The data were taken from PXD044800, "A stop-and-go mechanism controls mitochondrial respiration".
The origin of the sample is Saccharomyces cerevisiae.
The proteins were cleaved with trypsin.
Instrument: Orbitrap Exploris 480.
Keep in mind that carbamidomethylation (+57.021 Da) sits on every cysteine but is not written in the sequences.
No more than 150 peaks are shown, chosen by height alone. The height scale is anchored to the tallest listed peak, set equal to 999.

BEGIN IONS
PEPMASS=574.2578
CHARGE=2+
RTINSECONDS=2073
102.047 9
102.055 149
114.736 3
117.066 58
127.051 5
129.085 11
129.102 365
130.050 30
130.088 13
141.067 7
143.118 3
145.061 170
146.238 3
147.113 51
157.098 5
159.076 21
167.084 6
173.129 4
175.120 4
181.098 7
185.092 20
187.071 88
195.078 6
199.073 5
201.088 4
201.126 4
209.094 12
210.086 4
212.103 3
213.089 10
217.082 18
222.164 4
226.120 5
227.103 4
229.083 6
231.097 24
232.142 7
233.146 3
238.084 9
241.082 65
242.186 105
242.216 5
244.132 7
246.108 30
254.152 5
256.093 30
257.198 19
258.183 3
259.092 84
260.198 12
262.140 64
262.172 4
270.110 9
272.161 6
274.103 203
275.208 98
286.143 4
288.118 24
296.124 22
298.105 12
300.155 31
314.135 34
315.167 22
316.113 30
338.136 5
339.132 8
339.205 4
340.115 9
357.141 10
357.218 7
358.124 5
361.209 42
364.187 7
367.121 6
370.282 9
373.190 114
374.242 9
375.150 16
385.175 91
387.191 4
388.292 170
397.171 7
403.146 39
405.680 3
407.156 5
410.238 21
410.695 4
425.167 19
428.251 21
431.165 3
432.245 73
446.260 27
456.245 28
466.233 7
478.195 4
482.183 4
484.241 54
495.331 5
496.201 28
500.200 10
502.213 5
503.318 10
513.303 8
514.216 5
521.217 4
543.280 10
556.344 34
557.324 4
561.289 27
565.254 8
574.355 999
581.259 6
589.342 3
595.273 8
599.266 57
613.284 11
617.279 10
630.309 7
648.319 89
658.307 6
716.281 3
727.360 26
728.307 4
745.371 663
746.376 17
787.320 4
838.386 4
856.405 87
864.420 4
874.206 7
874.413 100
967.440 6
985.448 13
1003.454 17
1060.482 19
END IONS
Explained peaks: 147.113 is y(1) +K, 262.140 is y(2) +D, 361.209 is y(3) +V, 432.245 is y(4) +A, 561.289 is y(5) +E, 648.319 is y(6) +S, 745.371 is y(7) +P, 373.190 is y(7)++, 874.413 is y(8) +E, 1003.454 is y(9) +E, 1060.482 is y(10) +G, 145.061 is b(2) +SG, 274.103 is b(3) +E, 403.146 is b(4) +E, 500.200 is b(5) +P, 129.102 is y(1)-H2O, 130.088 is y(1)-NH3, 244.132 is y(2)-H2O, 543.280 is y(5)-H2O, 630.309 is y(6)-H2O, 727.360 is y(7)-H2O, 364.187 is y(7)-H2O++, 856.405 is y(8)-H2O, 985.448 is y(9)-H2O, 127.051 is b(2)-H2O, 256.093 is b(3)-H2O, 482.183 is b(5)-H2O, 117.066 is a(2), 246.108 is a(3), 375.150 is a(4), 565.254 is prec-H2O++, 157.098 is PS-CO internal, 159.076 is GE-CO internal, 185.092 is PS internal, 187.071 is GE internal, 199.073 is SE-H2O internal, 201.088 is EA internal, 209.094 is EP-H2O internal, 217.082 is SE internal, 227.103 is EP internal, 231.097 is EE-CO internal, 241.082 is EE-H2O internal, 259.092 is EE internal, 270.110 is SEA-H2O internal, 288.118 is SEA internal, 296.124 is EPS-H2O internal, 298.105 is GEE-H2O internal, 300.155 is EAV internal, 314.135 is EPS internal, 316.113 is GEE internal, 484.241 is PSEAV internal, 599.266 is PSEAVD internal, 102.055 is imm E, 746.376 is y(7) 13C
Top candidate: SGEEPSEAVDK (very strong, 99%)
Mods: none; Calculated monoisotopic mass: 1146.5041 Da; Intensity explained: 60%; Backbone bonds with an ion: 10 of 10; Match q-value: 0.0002; Species: Saccharomyces cerevisiae; Neutral mass: 1146.501 Da